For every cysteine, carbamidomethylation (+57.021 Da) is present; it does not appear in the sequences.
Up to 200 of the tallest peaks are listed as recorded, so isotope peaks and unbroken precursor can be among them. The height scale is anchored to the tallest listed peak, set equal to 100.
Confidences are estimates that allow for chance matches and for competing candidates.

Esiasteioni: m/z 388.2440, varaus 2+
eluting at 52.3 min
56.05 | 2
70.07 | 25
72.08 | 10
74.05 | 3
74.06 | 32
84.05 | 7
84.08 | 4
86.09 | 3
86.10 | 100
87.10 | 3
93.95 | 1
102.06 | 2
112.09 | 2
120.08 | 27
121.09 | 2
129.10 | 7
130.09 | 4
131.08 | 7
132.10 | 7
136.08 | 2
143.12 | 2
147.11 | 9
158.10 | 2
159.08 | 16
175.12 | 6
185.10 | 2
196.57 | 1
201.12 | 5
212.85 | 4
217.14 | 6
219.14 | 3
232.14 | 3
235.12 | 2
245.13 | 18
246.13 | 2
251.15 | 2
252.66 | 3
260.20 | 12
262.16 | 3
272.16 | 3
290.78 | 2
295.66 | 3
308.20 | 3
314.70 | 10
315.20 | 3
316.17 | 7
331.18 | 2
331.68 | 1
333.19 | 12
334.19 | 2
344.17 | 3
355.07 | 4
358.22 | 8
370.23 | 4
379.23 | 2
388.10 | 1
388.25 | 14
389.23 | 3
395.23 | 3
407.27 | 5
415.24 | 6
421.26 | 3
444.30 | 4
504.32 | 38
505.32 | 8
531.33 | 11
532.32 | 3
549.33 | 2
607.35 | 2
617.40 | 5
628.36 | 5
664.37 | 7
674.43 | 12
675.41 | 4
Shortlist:
1. TGLPFIK (0.99)
Modifications: none; Bonds covered: 6 of 6; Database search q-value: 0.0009; Protein match: Protein-S-isoprenylcysteine O-methyltransferase (ICMT, O60725); Protein positions: 272-278; Species: Homo sapiens; Measured neutral mass: 774.473 Da; Peptide ends: one end was not made by the enzyme; Stretches of unproven order: none
Peak identities:
| m/z | ion |
|---|---|
| 70.07 | imm(P) |
| 74.06 | a1+ |
| 84.08 | imm(K-NH3) |
| 86.10 | imm(L/I) |
| 87.10 | imm(L/I) isotope |
| 120.08 | imm(F) |
| 121.09 | imm(F) isotope |
| 129.10 | y1-H2O+ |
| 130.09 | y1-NH3+ |
| 131.08 | a2+ |
| 147.11 | y1+ |
| 159.08 | b2+ |
| 252.66 | y4++ |
| 260.20 | y2+ |
| 272.16 | b3+ |
| 379.23 | prec-H2O++ |
| 407.27 | y3+ |
| 415.24 | int GLPF |
| 504.32 | y4+ |
| 617.40 | y5+ |
| 674.43 | y6+ |

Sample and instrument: Material from Homo sapiens was analysed. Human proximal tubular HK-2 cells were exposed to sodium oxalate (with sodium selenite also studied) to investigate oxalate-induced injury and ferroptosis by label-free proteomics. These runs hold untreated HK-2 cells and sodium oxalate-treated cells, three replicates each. The sample: strain: HK-2; material: cells. For digestion, trypsin was used. The mass spectrometer used was Q Exactive, with HCD as the fragmentation method.